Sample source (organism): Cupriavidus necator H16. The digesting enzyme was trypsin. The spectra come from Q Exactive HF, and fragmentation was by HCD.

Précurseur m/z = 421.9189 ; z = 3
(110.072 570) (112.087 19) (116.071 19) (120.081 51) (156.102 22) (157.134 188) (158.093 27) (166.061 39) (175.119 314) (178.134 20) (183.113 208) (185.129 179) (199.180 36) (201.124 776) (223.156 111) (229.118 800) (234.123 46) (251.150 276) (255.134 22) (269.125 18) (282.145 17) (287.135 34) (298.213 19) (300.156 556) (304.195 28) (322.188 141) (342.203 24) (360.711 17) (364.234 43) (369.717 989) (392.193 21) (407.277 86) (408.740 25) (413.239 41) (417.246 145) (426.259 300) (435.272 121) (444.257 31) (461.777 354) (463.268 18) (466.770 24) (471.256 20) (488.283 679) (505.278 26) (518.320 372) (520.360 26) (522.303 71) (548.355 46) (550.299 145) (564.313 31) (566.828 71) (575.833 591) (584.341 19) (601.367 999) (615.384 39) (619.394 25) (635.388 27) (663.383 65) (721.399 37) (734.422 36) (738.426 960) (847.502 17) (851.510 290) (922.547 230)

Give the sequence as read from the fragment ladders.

The precursor, m/z 421.9189 with charge state 3+, has neutral mass 1262.735 Da.

The y-ion series, read from the C-terminus, with a start of 19.018 (water plus a proton):
y1 175.119: +156.101 = R
y3 417.246: +242.127 = a mass that would fit E + L/I, or K + N
y4 488.283: +71.037 = A
y5 601.367: +113.084 = L/I
y6 738.426: +137.059 = H
y7 851.510: +113.084 = L/I
y8 922.547: +71.037 = A
How far from the last y ion to MH+? 341.20 = a gap that this step does not resolve

The b series is read from the N-terminus and starts from a proton (1.007):
b2 229.118: +228.111 = a mass that would fit D + L/I, or E + V, or M + P
b3 342.203: +113.085 = L/I
b4 413.239: +71.036 = A
b6 663.383: +250.144 = a mass that would fit H + L/I
b8 847.502: +184.119 = a mass that would fit A + L/I
Step from the last b ion to MH+ less water: 398.23 = a gap that this step does not resolve

Together the steps give <228.111>LALHLA<242.127>R, with each open stretch written as its mass. Leu and Ile weigh the same, so both are written L.

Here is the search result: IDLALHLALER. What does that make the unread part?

The gap of 228.111 is ID, calculated 228.111.
The gap of 242.127 is LE, calculated 242.127.
The peptide's calculated mass is 1262.735 Da.

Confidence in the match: confident, 99%
Marked peaks: 175.12 -> y1+, 417.25 -> y3+, 488.28 -> y4+, 601.37 -> y5+, 738.43 -> y6+, 369.72 -> y6++, 851.51 -> y7+, 426.26 -> y7++, 922.55 -> y8+, 461.78 -> y8++, 518.32 -> y9++, 575.83 -> y10++, 229.12 -> b2+, 342.20 -> b3+, 413.24 -> b4+, 663.38 -> b6+, 847.50 -> b8+, 158.09 -> y1-NH3+, 287.14 -> y2-NH3+, 471.26 -> y4-NH3+, 584.34 -> y5-NH3+, 721.40 -> y6-NH3+, 360.71 -> y6-H2O++, 566.83 -> y10-H2O++, 201.12 -> a2+, 635.39 -> a6+, 157.13 -> internal-LA-CO, 185.13 -> internal-LA, 223.16 -> internal-LH-CO, 251.15 -> internal-LH, 298.21 -> internal-LAL, 300.16 -> internal-DLA, 322.19 -> internal-ALH, 364.23 -> internal-LHL, 435.27 -> internal-LALH, 110.07 -> H immonium, 112.09 -> R-NH3 immonium